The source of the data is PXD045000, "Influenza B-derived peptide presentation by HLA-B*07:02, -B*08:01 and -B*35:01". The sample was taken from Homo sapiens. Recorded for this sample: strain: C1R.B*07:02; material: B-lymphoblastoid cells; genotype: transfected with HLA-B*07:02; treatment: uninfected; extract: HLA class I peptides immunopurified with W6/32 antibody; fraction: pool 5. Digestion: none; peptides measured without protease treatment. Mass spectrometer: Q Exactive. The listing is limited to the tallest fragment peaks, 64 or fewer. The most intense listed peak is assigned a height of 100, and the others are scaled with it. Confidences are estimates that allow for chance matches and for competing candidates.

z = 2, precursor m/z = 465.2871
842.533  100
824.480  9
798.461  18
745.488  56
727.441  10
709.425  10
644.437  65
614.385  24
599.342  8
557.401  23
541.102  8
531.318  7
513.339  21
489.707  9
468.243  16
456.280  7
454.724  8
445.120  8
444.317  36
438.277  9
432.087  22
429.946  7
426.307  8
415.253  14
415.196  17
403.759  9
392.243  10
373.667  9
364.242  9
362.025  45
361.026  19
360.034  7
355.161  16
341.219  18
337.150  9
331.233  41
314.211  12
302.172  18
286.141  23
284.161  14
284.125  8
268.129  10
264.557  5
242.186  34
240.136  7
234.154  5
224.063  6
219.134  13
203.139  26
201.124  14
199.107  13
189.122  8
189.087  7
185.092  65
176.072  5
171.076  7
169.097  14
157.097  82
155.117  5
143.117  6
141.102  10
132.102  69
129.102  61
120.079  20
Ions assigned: 842.533 [y8], 157.097 [a2], 132.102 [y1], 185.092 [b2], 644.437 [y6], 745.488 [y7], 331.233 [y3], 444.317 [y4], 242.186 [internal LK], 203.139 [y2], 286.141 [b3], 557.401 [y5], 302.172 [internal TSI], 798.461 [b8], 355.161 [b4-H2O], 468.243 [b5-H2O], 415.253 [internal TSIL], 201.124 [internal SI], 284.161 [internal TSI-H2O], 199.107 [internal PT], 314.211 [y3-NH3], 268.129 [b3-H2O], 709.425 [b7-H2O], 727.441 [b7], 364.242 [y7-H2O^2], 599.342 [b6], 426.307 [y4-H2O], 456.280 [prec-H2O^2], 189.087 [internal TS], 171.076 [internal TS-H2O]
Match: SPTSILKAL
Conf.: near certain
Mods: none
Theoretical neutral mass: 928.5593 Da
Precursor mass error: +0.3 ppm
Explained intensity: 65%
Bonds covered: 8 of 8
Protein match: Sacsin (SACS, Q9NZJ4)
Location: 3357-3365
Species: Homo sapiens
Observed mass: 928.560 Da
Order not shown by the fragments: none